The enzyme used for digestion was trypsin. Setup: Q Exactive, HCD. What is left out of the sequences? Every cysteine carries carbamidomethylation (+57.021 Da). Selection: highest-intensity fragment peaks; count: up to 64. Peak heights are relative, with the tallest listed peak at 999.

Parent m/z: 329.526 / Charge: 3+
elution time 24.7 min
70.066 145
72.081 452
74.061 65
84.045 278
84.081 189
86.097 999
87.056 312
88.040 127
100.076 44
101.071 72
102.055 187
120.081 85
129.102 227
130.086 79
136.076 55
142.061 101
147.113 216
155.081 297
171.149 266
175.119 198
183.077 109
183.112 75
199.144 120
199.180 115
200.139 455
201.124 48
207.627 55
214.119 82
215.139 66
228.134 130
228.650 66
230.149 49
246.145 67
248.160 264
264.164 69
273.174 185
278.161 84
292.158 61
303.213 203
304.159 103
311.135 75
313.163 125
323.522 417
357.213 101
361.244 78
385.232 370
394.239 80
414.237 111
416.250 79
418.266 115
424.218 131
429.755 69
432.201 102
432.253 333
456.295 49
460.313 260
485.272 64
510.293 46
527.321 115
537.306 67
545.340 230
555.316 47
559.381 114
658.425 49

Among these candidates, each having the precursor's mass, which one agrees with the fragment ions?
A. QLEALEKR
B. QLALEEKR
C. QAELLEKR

QAELLEKR, candidate C.

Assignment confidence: confident, 99%
Peak assignments: 84.045 -> imm(E-H2O), 84.081 -> imm(K-NH3), 86.097 -> imm(L/I), 101.071 -> a1, 102.055 -> imm(E), 175.119 -> y1, 183.077 -> b2-NH3, 207.627 -> y3-H2O++, 273.174 -> y4++, 303.213 -> y2, 311.135 -> b3-H2O, 323.522 -> prec-H2O+++, 385.232 -> y6-H2O++, 394.239 -> y6++, 424.218 -> b4-H2O, 429.755 -> y7++, 432.253 -> y3, 527.321 -> a5, 537.306 -> b5-H2O, 545.340 -> y4, 555.316 -> b5, 658.425 -> y5